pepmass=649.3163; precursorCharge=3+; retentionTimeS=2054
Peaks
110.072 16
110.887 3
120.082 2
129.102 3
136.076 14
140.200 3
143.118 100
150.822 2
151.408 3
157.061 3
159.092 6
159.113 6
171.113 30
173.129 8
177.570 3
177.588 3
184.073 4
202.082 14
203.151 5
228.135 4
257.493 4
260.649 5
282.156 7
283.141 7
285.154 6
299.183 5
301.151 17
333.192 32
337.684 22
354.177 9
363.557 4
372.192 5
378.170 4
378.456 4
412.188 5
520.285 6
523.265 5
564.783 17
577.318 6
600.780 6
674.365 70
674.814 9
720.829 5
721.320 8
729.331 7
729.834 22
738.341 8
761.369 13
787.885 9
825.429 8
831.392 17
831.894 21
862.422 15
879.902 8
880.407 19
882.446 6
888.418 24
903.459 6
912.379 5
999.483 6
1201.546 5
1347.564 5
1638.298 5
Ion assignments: imm H (110.072) | imm F (120.082) | y1-H2O (129.102) | imm Y (136.076) | a2 (143.118) | imm W (159.092) | b2 (171.113) | internal-NS-H2O (184.073) | internal-NS (202.082) | internal-VQ (228.135) | internal-VNS-H2O (283.141) | b3 (285.154) | internal-VNS (301.151) | y2 (333.192) | b4-H2O (354.177) | b4 (372.192) | y10^2+ (600.780) | y12-H2O^2+ (729.331) | b14-H2O^2+ (729.834) | y12^2+ (738.341) | y6 (761.369) | y13^2+ (787.885) | y14^2+ (831.392) | y14^2+ iso1 (831.894) | y7 (862.422) | y15-NH3^2+ (879.902) | y15^2+ (888.418) | y8 (999.483)
Putative IDs:
#1 AVNSVQFSNHTGYAHWK (confidence 99%)
Modifications: none | Molecular formula: C88H124N26O25 | Calculated mass: 1944.9231 Da | Bonds covered: 9 of 16 | Protein match: Pyridoxal kinase (PDXK, O00764) | Protein's organism: Homo sapiens | Observed mass: 1944.927 Da | Stretches of unproven order: A1-V2, Q6-F7, S8-N9, G12-H15, W16-K17

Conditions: Sample organism: Homo sapiens. These are HCD spectra.